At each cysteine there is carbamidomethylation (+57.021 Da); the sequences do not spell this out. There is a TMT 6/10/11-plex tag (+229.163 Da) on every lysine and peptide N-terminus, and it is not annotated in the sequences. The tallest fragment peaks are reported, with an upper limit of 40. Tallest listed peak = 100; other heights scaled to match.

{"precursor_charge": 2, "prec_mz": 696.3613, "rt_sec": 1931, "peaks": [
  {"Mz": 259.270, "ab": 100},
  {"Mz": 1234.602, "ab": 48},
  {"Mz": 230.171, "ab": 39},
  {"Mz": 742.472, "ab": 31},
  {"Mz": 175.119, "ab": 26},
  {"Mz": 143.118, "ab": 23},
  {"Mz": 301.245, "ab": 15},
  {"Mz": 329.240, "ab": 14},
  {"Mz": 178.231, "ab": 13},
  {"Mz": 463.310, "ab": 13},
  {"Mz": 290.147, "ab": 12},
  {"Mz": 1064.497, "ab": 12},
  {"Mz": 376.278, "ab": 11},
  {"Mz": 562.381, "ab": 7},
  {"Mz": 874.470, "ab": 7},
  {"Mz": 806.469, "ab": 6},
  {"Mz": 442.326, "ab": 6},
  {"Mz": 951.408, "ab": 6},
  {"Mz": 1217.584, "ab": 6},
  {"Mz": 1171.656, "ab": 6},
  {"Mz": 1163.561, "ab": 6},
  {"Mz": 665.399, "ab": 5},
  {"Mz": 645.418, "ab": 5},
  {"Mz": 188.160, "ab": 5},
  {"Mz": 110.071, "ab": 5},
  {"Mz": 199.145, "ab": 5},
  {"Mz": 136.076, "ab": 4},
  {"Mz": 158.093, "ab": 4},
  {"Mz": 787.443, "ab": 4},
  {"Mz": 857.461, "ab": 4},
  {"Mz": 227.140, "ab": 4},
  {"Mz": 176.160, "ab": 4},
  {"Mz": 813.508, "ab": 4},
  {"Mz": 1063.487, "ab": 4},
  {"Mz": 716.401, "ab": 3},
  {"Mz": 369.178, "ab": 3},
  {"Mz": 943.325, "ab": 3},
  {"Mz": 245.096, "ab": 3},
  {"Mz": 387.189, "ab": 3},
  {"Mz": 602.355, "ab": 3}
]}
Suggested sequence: VICNASVEDR, 0.99
Chemical formula: C54[13C]4H99N16[15N]O20S; Calculated mass: 1390.7078 Da; Intensity explained: 29%; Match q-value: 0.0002; From protein: Ribonuclease PH (rph, P28619); Organism: Bacillus subtilis; Measured neutral mass: 1390.708 Da; Order not shown by the fragments: V7-E8
Labelled peaks: 175.119 -> y1 | 290.147 -> y2 | 1063.487 -> y9 | 329.240 -> b1 | 442.326 -> b2 | 602.355 -> b3 | 716.401 -> b4 | 787.443 -> b5 | 874.470 -> b6 | 158.093 -> y1-NH3 | 301.245 -> a1 | 387.189 -> internal-ASVE | 230.171 -> cleaved tag

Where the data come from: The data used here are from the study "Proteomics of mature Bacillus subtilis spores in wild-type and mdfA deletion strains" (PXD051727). Sample organism: Bacillus subtilis PY79. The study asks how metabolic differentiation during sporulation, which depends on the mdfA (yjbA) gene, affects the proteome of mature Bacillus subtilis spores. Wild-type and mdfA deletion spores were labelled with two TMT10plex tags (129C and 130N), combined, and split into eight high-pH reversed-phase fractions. Sample conditions: strain: PY79; material: mature spores; extract: high pH reversed-phase peptide fraction; fraction: 1. Digestion protease: trypsin. The instrument in this experiment was Orbitrap Fusion.